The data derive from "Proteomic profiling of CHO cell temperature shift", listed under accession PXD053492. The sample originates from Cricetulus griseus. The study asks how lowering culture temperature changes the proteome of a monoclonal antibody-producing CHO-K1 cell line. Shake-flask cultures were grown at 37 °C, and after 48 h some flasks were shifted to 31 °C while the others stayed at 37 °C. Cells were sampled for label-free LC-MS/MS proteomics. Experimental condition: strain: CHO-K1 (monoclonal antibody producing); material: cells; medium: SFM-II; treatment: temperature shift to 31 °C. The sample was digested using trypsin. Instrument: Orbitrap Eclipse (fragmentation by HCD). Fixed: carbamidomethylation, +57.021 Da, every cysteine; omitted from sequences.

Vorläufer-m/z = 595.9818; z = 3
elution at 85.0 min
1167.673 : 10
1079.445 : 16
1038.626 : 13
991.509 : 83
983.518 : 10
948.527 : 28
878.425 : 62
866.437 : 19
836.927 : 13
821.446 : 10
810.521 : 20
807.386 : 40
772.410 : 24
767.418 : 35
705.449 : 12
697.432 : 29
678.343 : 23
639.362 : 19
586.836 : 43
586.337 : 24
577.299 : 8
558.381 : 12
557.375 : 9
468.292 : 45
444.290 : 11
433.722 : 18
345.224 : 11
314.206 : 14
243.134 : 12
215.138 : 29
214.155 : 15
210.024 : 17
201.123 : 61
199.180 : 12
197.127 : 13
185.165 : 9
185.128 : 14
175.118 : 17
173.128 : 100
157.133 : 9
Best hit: IEDNFEDIITKPPVR
Probability correct: 99%
Elemental formula: C80H128N20O26 | Calculated mass: 1784.9309 Da | Share of listed intensity explained: 22% | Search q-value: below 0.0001 | Neutral mass: 1784.924 Da | Order not fixed by the main ion series: D3-F5, D7-I8, T10-K11, P12-V14
Peak labels:
1167.673 : 10 "y10"
1079.445 : 16 "?"
1038.626 : 13 "y9"
991.509 : 83 "?"
983.518 : 10 "?"
948.527 : 28 "?"
878.425 : 62 "?"
866.437 : 19 "?"
836.927 : 13 "y14++"
821.446 : 10 "?"
810.521 : 20 "y7"
807.386 : 40 "?"
772.410 : 24 "y13++"
767.418 : 35 "?"
705.449 : 12 "?"
697.432 : 29 "y6"
678.343 : 23 "?"
639.362 : 19 "?"
586.836 : 43 "?"
586.337 : 24 "?"
577.299 : 8 "?"
558.381 : 12 "?"
557.375 : 9 "?"
468.292 : 45 "y4"
444.290 : 11 "?"
433.722 : 18 "?"
345.224 : 11 "?"
314.206 : 14 "?"
243.134 : 12 "b2"
215.138 : 29 "a2"
214.155 : 15 "?"
210.024 : 17 "?"
201.123 : 61 "?"
199.180 : 12 "?"
197.127 : 13 "?"
185.165 : 9 "?"
185.128 : 14 "?"
175.118 : 17 "y1"
173.128 : 100 "?"
157.133 : 9 "?"
Apparently also in the isolation window: SILAETEGMLK/2 at m/z 596.32, with 201.123 is b2, 314.206 is b3, 577.299 is y5, 678.343 is y6, 807.386 is y7, 878.425 is y8, 991.509 is y9